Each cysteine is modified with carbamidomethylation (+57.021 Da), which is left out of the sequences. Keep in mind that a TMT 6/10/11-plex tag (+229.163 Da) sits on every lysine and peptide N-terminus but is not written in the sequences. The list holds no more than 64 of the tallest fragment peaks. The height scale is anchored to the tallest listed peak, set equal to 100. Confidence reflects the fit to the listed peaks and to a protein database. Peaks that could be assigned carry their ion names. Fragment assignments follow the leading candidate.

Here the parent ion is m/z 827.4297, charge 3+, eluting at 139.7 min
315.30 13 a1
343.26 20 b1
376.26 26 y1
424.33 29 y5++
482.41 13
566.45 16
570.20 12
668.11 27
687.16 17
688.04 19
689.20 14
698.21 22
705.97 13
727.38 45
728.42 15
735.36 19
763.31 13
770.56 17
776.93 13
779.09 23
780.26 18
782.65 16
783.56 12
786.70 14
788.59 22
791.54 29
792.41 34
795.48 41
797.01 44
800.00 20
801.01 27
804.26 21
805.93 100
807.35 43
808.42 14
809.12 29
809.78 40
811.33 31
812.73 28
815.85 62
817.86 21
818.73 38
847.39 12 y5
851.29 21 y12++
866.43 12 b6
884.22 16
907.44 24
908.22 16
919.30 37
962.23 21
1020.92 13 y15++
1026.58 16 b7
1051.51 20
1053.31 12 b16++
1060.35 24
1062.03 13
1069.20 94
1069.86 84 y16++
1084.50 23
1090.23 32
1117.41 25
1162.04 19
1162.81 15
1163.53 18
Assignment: LPLLLSCCCGDDESVRK
Confidence: 99%
Alternative assignments: none found
Calculated mass: 2479.2639 Da | Precursor error: +1.4 ppm | Intensity explained: 16% | Cleavages seen: 7 of 16 | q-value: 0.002 | Organism: Homo sapiens | Measured neutral mass: 2479.267 Da | Residues whose order the peaks leave open: C8-D12, E13-R16

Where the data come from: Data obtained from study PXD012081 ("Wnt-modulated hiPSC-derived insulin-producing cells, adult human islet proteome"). The biological material was derived from Homo sapiens. Recorded for this sample: run type: fraction series; material: hiPSC-derived pancreatic endocrine cells and adult pancreatic islets (mixed in TMT pool); extract: basic pH reversed-phase peptide fraction. The digesting enzyme was trypsin. How were the spectra acquired? On Orbitrap Fusion, using CID. The fragment scans are low resolution (about ±0.5 m/z).